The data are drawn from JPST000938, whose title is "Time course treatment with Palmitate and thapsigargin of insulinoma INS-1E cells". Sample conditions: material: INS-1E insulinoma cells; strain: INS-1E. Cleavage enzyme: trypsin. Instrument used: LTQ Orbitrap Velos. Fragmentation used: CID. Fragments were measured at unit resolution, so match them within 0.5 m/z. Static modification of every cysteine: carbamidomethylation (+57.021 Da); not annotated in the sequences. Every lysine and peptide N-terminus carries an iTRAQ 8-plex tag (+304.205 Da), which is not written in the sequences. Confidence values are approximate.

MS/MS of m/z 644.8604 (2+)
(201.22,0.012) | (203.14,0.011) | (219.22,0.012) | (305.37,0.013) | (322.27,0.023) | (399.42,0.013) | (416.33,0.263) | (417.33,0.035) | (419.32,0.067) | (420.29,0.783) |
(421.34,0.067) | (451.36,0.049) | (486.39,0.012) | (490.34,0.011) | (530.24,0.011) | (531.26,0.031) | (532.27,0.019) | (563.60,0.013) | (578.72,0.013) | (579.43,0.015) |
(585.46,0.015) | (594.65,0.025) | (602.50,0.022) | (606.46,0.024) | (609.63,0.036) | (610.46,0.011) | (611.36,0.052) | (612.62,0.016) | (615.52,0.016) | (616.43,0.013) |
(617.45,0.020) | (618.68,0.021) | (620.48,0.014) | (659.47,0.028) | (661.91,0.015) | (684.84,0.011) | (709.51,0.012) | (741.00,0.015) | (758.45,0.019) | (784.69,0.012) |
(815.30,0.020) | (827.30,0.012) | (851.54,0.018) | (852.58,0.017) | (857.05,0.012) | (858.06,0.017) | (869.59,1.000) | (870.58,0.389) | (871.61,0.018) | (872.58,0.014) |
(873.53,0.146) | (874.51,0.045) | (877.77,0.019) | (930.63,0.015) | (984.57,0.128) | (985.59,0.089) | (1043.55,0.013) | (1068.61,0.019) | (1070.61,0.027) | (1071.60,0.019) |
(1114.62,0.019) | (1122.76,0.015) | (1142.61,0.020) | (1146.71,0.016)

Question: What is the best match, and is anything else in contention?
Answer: DPIQDGLAR - 0.99

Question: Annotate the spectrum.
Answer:
  416.33 y_4
  417.33 y_4 isotope
  420.29 b_1
  421.34 b_1 isotope
  531.26 y_5
  602.50 a_3
  659.47 y_6
  869.59 y_8
  870.58 y_8 isotope
  873.53 b_5
  874.51 b_5 isotope

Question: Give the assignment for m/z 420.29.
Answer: The peak at m/z 420.29 comes from b_1, that is, the first residue (D), charge 1+.